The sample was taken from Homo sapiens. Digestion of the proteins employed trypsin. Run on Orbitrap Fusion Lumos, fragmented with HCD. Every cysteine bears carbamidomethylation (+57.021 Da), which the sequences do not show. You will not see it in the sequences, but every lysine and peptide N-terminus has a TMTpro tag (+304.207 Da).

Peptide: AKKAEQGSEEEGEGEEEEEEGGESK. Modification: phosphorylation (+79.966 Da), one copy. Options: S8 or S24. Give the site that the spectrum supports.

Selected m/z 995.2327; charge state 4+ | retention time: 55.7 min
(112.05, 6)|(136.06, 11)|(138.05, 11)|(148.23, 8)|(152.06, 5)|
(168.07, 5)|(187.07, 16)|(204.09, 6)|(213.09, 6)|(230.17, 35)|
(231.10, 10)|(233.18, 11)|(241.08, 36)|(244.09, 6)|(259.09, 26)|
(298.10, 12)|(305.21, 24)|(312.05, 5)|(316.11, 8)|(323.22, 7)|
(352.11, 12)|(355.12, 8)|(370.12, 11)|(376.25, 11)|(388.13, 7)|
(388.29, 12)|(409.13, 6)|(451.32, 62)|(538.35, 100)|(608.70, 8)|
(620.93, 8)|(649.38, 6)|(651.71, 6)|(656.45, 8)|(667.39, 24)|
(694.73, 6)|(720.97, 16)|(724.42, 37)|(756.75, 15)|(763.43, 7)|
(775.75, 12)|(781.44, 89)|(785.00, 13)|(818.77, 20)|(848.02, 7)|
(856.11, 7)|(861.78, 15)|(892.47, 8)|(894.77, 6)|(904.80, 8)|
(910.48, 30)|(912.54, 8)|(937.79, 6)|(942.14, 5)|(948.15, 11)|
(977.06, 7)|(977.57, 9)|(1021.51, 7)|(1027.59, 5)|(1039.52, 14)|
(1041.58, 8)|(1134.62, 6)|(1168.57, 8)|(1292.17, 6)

Localized to S8: AKKAEQGS[+79.9663]EEEGEGEEEEEEGGESK. The assignment to S8 agrees with y2+ at 538.35, y4+ at 724.42 and y5+ at 781.44, while the assignment to S24 does not.

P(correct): 0.99
Peak annotations: int(EG) 187.07 | int(EE-CO) 231.10 | int(EE-H2O) 241.08 | int(GEG) 244.09 | int(EE) 259.09 | int(EEG-H2O) 298.10 | cleaved tag 305.21 | int(EEG) 316.11 | int(EEE-H2O) 370.12 | b1+ 376.25 | int(EEE) 388.13 | y1+ 451.32 | y2+ 538.35 | b3++ 620.93 | y3-H2O+ 649.38 | b4++ 656.45 | y3+ 667.39 | b5++ 720.97 | y4+ 724.42 | y5-H2O+ 763.43 | y5+ 781.44 | b6++ 785.00 | b8-H3PO4++ 848.02 | y6-H2O+ 892.47 | y6+ 910.48 | b9-H3PO4++ 912.54 | b10-H3PO4++ 977.06 | b10-H3PO4++ isotope 977.57 | y7-H2O+ 1021.51 | y7+ 1039.52 | b11-H3PO4++ 1041.58 | b13-H3PO4++ 1134.62 | y8+ 1168.57 | b16-H3PO4++ 1292.17